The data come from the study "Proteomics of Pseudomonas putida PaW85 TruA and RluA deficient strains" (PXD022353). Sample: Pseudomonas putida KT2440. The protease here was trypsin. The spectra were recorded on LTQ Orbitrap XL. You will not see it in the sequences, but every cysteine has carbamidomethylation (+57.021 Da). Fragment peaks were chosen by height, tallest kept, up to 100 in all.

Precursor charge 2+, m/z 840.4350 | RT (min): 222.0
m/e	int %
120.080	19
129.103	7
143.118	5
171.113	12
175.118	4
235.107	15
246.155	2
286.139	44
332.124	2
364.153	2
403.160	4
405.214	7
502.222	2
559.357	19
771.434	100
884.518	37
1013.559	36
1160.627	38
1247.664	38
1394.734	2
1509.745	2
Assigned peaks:
  120.080 imm. F
  143.118 a_2
  171.113 b_2
  175.118 y_1
  235.107 internal FS
  246.155 y_2
  286.139 b_3
  559.357 y_5
  771.434 y_7
  884.518 y_8
  1013.559 y_9
  1160.627 y_10
  1247.664 y_11
  1394.734 y_12
  1509.745 y_13
Interpretation: VADFSFELPDSLIAR, probability 99%
Mass error: -0.7 ppm
Bonds covered: 10 of 14
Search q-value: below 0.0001
From protein: S-adenosylmethionine:tRNA ribosyltransferase-isomerase (queA, Q88PL8)
Organism: Pseudomonas putida